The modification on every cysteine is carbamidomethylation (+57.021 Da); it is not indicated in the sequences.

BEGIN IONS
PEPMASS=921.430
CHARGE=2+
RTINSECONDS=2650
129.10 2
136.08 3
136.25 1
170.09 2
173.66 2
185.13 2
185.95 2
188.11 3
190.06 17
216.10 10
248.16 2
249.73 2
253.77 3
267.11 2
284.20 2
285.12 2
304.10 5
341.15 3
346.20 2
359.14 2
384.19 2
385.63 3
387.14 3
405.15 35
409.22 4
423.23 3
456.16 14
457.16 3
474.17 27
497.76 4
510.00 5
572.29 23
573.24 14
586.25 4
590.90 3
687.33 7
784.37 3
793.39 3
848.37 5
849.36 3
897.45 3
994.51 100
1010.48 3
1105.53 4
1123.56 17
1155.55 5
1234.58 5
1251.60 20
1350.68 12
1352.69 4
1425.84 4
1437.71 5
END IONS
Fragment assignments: [(409.22, "y3+ +SFR"), (572.29, "y4+ +Y"), (687.33, "y5+ +D"), (897.45, "y7+ +PL"), (994.51, "y8+ +P"), (497.76, "y8++"), (1123.56, "y9+ +E"), (1251.60, "y10+ +Q"), (1350.68, "y11+ +V"), (1437.71, "y12+ +S"), (190.06, "b1+ +(ac)-M(ox)"), (304.10, "b2+ +N"), (405.15, "b3+ +T"), (1155.55, "b10+"), (1105.53, "y9-H2O+"), (1234.58, "y10-NH3+"), (341.15, "b3-CH4SO+"), (387.14, "b3-H2O+"), (474.17, "b4-H2O+"), (573.24, "b5-H2O+"), (188.11, "internal NT-CO"), (216.10, "internal NT"), (423.23, "internal PPLD"), (136.08, "imm(Y)")]
Candidates: {"(ac)-M(ox)NTSVQEPPLDYSFR": "very strong"}
Formula: C80H120N20O28S; Bonds covered: 11 of 14; Source protein: Leucine-rich repeat-containing protein 51 (LRRC51, Q96E66); Protein positions: 7-21; Measured neutral mass: 1840.845 Da

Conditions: Sample from Homo sapiens. Fragmentation by HCD.